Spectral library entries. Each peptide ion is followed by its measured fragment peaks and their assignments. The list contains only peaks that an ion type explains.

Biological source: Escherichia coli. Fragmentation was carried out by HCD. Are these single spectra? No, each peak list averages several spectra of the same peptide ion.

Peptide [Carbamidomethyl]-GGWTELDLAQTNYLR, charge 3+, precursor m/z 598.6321
136.077	40	imm. Y
144.078	17	a2
157.135	13	internal LA-CO
159.093	100	imm. W
172.073	27	b2
175.120	56	y1
185.131	11	internal LA
200.105	9	internal AQ
201.125	45	internal LD-CO
203.105	10	internal TE-CO
213.089	10	internal TE-H2O
229.120	25	internal LD
230.120	8	internal QT
231.100	17	internal TE
288.204	14	y2
358.155	31	b3
441.194	21	b4-H2O
451.271	15	y3
459.205	24	b4
548.291	11	y4-NH3
565.314	31	y4
570.234	17	b5-H2O
588.243	18	b5
666.363	81	y5
776.408	19	y6-H2O
777.396	26	y6-NH3
794.422	65	y6
816.358	29	b7
847.449	12	y7-H2O
848.433	15	y7-NH3
865.457	40	y7
Match probability: 0.99

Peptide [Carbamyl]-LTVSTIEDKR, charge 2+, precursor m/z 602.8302
102.055	5	imm. E
129.102	76	a1
157.097	32	b1
157.109	3	y1-H2O
173.129	19	internal TV-CO
175.119	43	y1
183.113	7	internal TV-H2O
187.144	15	internal TI-CO
197.128	14	internal TI-H2O
201.124	17	internal TV
215.139	14	internal TI
240.134	45	b2-H2O
244.130	7	internal DK
258.145	44	b2
303.214	50	y2
339.203	24	b3-H2O
357.214	9	b3
418.241	4	y3
424.727	12	y7++
474.262	16	y8++
524.784	12	y9++
547.284	16	y4
660.367	16	y5
761.414	27	y6
848.446	100	y7
947.516	29	y8
1048.572	20	y9
1049.561	7	y9 isotope
Match probability: 0.99

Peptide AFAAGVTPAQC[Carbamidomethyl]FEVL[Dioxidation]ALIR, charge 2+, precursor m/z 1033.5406
175.119	10	y1
191.119	6	a2
219.113	11	b2
228.135	5	internal AGV
258.145	6	internal GVT
290.150	17	b3
299.173	5	internal AAGV
329.183	5	internal AGVT
390.212	5	a5
418.204	10	b5
472.326	6	y4
489.283	8	a6
517.279	8	b6
618.327	7	b7
716.460	6	y6
724.875	17	y12++
775.395	10	y13++
786.397	8	b9
992.572	6	y8
1152.589	14	y9
1280.669	9	y10
1351.699	8	y11
1448.741	100	y12
1549.791	42	y13
1648.859	6	y14
1705.891	12	y15
Match probability: 0.99

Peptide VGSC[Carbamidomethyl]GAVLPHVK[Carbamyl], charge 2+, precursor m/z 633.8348
110.071	42	imm. H
129.102	68	a2
133.043	48	imm. C(cam)
157.097	37	b2
226.118	14	b3-H2O
228.134	15	internal GAV
244.129	21	b3
289.096	37	internal C[Carbamidomethyl]GA
289.186	26	y2
388.163	17	internal C[Carbamidomethyl]GAV
426.245	25	y3
506.274	38	y4-NH3
514.206	16	b6-H2O
523.299	100	y4
636.383	34	y5
735.448	41	y6
846.473	22	y8-NH3
863.512	59	y8
Match probability: 0.85
Close rivals: [Carbamyl]-VGSC[Carbamidomethyl]GAVLPHVK (0.15)

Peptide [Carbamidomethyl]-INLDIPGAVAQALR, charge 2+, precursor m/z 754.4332
143.119	66	a1
175.121	8	y1
226.121	3	internal PGA
229.120	2	internal LD
257.165	5	a2
343.167	4	internal NLD
359.241	3	y3
398.245	16	b3
496.245	17	b4-NH3
513.271	43	b4
547.310	3	y11-NH3++
558.340	3	y5
657.408	3	y6
785.471	3	y8
865.490	4	y9-NH3
882.523	100	y9
995.599	13	y10
1110.631	16	y11
1111.650	6	y11 isotope
1223.712	11	y12
1337.751	5	y13
Match probability: 0.99